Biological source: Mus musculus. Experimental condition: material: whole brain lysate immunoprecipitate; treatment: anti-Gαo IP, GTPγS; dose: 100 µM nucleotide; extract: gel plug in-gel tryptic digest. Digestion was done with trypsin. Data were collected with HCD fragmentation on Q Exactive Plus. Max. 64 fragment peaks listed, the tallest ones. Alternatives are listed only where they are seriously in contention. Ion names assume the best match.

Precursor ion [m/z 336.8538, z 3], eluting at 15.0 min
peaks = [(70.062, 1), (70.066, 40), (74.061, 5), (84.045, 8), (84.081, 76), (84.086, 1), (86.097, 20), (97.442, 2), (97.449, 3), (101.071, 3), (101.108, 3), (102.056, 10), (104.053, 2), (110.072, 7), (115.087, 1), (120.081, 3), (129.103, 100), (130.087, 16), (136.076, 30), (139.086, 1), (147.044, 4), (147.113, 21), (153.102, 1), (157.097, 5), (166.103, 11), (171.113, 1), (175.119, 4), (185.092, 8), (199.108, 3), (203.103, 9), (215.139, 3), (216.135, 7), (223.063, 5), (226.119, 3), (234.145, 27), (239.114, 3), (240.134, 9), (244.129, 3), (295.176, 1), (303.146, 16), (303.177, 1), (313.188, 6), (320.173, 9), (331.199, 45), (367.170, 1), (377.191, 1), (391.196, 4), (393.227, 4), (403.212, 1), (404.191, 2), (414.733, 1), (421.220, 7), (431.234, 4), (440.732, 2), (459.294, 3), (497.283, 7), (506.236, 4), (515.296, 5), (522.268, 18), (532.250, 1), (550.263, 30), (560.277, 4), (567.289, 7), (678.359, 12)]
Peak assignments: 129.103 = y(1)-18; 84.081 = imm. K-17; 331.199 = y(3); 70.066 = imm. P; 550.263 = b(4); 136.076 = imm. Y; 234.145 = y(2); 147.113 = y(1); 522.268 = a(4); 130.087 = y(1)-17; 303.146 = b(2)-17; 678.359 = b(5); 166.103 = y(3)^2; 102.056 = imm. E; 320.173 = b(2); 185.092 = PS internal; 84.045 = imm. E-18; 216.135 = y(2)-18; 421.220 = b(3); 313.188 = y(3)-18; 157.097 = y(3)-18^2; 515.296 = RTEK internal; 74.061 = y(1)^2; 393.227 = a(3); 101.108 = imm. K; 459.294 = y(4); 404.191 = b(3)-17; 414.733 = y(7)-17^2; 532.250 = b(4)-18; 403.212 = b(3)-18
Shortlist:
  YRTEKPSK (confidence 0.99)
Formula: C44H73N13O14
Cleavages seen: 6 of 7
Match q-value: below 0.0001
Protein: SRC kinase signaling inhibitor 1 (Srcin1, Q9QWI6)
Organism: Mus musculus
Stretches of unproven order: Y1-R2